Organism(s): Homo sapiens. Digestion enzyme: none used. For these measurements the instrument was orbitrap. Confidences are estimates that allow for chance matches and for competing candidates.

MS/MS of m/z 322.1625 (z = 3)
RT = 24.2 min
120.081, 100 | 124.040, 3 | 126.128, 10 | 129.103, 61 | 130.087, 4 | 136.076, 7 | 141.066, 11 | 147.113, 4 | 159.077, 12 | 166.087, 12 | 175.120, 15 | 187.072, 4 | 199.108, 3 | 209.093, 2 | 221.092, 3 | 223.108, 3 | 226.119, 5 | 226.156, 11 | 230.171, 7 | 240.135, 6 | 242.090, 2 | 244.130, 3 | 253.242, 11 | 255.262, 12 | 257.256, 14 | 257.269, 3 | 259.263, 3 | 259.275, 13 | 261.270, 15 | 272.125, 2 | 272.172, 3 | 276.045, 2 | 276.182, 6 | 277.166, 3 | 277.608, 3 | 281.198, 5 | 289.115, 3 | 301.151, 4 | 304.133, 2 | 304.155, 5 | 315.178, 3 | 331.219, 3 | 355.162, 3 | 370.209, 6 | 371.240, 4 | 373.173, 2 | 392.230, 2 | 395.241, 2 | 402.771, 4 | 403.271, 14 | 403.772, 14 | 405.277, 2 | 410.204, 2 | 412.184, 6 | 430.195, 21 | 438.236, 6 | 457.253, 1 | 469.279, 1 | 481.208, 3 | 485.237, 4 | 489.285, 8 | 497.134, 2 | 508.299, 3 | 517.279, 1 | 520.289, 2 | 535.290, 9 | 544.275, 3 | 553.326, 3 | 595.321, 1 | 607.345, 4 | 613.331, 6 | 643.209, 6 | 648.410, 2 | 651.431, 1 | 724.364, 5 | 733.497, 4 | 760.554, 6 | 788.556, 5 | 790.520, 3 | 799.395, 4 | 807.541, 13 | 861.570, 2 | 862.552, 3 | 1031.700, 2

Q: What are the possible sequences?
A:
1. GEKDPKSGF [0.99]

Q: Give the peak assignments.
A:
  166.087 y1
  223.108 y2
  438.236 y4
  535.290 y5
  187.072 b2
  430.195 b4
  799.395 b8
  517.279 y5-18
  412.184 b4-18
  724.364 b7-18
  159.077 a2
  355.162 EKD-18 internal
  370.209 PKSG internal
  373.173 EKD internal
  469.279 KDPK internal
  120.081 F immonium

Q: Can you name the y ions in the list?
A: y1, y2, y4 and y5.

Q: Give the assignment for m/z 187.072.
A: The ion b2 gives the peak at m/z 187.072; it corresponds to the first 2 residues (GE), charge 1+.

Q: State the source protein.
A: Cytoplasmic FMR1-interacting protein 1 (CYFIP1, Q7L576), residues 535 to 543.